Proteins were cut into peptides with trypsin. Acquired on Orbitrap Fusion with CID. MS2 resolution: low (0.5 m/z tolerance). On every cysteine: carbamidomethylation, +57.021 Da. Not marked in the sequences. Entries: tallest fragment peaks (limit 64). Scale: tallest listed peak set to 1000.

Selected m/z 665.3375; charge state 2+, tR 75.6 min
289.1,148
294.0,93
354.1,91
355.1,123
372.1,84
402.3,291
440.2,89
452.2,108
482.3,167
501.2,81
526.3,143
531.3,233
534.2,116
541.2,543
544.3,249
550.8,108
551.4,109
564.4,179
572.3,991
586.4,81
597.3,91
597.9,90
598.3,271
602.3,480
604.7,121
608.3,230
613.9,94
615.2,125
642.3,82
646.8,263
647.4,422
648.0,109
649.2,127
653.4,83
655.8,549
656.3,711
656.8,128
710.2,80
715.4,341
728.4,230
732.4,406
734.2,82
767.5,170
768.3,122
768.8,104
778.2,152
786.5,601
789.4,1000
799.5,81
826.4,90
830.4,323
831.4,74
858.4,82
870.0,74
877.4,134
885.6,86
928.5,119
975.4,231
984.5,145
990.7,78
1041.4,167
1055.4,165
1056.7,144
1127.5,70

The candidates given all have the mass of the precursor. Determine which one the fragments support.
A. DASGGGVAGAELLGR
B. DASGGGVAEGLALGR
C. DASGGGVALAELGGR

C: DASGGGVALAELGGR.

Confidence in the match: 99%
Peak identities: {"289.1": "y3", "402.3": "y4", "526.3": "b7-H2O", "531.3": "y5", "544.3": "b7", "572.3": "y13 2+", "597.3": "b8-H2O", "602.3": "y6", "615.2": "b8", "656.3": "p-H2O 2+", "710.2": "b9-H2O", "715.4": "y7", "728.4": "b9", "786.5": "y8", "799.5": "b10", "885.6": "y9", "928.5": "b11", "1127.5": "a14"}